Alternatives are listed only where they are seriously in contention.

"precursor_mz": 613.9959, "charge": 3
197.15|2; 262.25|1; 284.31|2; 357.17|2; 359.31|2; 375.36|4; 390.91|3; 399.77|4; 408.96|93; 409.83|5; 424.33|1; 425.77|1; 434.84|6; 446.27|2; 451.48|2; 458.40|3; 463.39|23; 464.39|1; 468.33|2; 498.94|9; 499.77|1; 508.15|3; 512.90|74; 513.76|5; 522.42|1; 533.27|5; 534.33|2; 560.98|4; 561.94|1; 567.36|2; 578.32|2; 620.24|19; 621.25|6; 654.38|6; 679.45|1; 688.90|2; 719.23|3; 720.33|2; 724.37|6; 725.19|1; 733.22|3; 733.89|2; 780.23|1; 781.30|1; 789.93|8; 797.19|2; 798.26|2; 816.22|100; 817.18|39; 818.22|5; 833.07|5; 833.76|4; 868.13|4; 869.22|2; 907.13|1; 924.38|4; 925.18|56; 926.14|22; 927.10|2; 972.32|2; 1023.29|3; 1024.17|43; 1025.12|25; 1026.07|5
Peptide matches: {"(itraq8)-YVDDAGVPVSSAISR": "99%"}
Modifications: an iTRAQ 8-plex tag on the N-terminus
Elemental formula: C73[13C]7H130N21[15N]O27
Theoretical neutral mass: 1838.9681 Da
Mass error: -1.2 ppm
Explained intensity: 81%
Protein: Exostosin glycosyltransferase 2 (Ext2, A0A0G2KAH7)
Order not shown by the fragments: Y1-D4, S11-A12, S14-R15
Annotation:
mz,ion
533.27,y5
620.24,y6
719.23,y7
816.22,y8
408.96,y8++
797.19,b4
868.13,b5
925.18,b6
463.39,b6++
1024.17,b7
512.90,b7++
733.22,b12++
789.93,b13++
534.33,y5 isotope
621.25,y6 isotope
720.33,y7 isotope
817.18,y8 isotope
869.22,b5 isotope
926.14,b6 isotope
1025.12,b7 isotope

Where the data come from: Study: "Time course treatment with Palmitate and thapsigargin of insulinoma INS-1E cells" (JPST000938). Sample: Rattus rattus. The sample: material: INS-1E insulinoma cells; strain: INS-1E. Enzyme: trypsin. Acquisition: CID on LTQ Orbitrap Velos. Fragment m/z values are accurate only to about 0.5.